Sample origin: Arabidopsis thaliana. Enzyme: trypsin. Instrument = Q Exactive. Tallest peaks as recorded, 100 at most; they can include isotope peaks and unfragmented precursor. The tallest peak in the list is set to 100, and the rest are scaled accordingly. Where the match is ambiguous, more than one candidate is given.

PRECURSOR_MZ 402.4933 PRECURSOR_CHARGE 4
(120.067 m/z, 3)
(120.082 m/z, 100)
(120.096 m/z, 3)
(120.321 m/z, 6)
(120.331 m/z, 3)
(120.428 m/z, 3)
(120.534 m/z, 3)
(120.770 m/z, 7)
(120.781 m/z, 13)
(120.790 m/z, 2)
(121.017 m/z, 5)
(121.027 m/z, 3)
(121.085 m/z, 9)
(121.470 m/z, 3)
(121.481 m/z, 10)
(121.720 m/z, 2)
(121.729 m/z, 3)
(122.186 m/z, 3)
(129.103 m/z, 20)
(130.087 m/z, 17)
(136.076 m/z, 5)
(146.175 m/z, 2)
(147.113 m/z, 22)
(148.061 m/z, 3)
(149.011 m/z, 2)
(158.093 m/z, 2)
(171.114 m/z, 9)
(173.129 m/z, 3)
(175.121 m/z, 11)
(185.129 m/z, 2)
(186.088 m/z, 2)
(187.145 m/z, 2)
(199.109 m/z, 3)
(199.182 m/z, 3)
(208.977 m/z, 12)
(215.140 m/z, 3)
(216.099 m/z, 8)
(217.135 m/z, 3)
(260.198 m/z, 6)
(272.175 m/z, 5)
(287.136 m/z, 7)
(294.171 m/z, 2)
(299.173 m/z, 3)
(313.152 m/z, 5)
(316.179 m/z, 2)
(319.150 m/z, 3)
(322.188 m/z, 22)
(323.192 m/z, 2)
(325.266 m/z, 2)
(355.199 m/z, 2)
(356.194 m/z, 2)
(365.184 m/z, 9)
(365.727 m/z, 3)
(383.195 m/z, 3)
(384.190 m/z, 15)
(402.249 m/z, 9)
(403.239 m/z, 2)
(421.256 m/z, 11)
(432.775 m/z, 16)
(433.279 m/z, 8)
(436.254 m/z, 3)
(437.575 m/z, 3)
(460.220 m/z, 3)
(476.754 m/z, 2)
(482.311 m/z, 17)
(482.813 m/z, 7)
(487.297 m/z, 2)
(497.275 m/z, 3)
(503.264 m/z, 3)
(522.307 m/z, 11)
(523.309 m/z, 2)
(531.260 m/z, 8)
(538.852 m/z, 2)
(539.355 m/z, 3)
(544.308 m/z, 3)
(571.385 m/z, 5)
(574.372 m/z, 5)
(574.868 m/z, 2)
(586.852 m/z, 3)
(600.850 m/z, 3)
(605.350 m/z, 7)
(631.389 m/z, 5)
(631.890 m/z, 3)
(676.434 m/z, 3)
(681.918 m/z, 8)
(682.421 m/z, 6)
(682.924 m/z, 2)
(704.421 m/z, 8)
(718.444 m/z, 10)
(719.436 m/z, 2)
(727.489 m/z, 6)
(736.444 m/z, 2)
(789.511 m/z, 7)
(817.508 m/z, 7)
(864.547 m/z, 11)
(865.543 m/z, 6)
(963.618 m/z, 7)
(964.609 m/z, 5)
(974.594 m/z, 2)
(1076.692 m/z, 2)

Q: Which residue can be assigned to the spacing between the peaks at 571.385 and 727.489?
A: The residue matching the gap of 156.104 is arginine (R), residue mass 156.101.

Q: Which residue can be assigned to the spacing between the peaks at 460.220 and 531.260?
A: It works out to 71.040, which fits alanine (A) (residue mass 71.037).

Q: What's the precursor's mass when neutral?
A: In daltons, 1605.944, from (m/z − 1.00728) × 4.

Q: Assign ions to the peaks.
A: 120.08 is imm F | 129.10 is y1-H2O | 130.09 is y1-NH3 | 147.11 is y1 | 158.09 is internal NA-CO | 171.11 is internal PT-CO | 185.13 is internal AL | 186.09 is internal NA | 187.15 is y3^2 | 199.11 is internal PT | 215.14 is internal TL | 216.10 is internal TN | 217.14 is a2 | 260.20 is y2 | 287.14 is internal TNA | 294.17 is internal HR | 299.17 is internal NAL | 313.15 is internal PTN | 365.73 is y13^4 | 384.19 is internal PTNA | 421.26 is internal ALVH | 432.78 is y7^2 | 433.28 is y7^2+i | 460.22 is b4 | 482.31 is y8^2 | 482.81 is y8^2+i | 487.30 is y13^3 | 497.28 is internal PTNAL | 503.26 is a5 | 531.26 is b5 | 538.85 is y9^2 | 539.36 is y9^2+i | 571.39 is y5 | 574.37 is y10^2 | 631.39 is y11^2 | 631.89 is y11^2+i | 681.92 is y12^2 | 682.42 is y12^2+i | 682.92 is y12^2+2i | 727.49 is y6 | 864.55 is y7 | 865.54 is y7+i | 963.62 is y8 | 1076.69 is y9

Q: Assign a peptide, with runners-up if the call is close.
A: {"FPTNALVHRPTLLK": 0.99}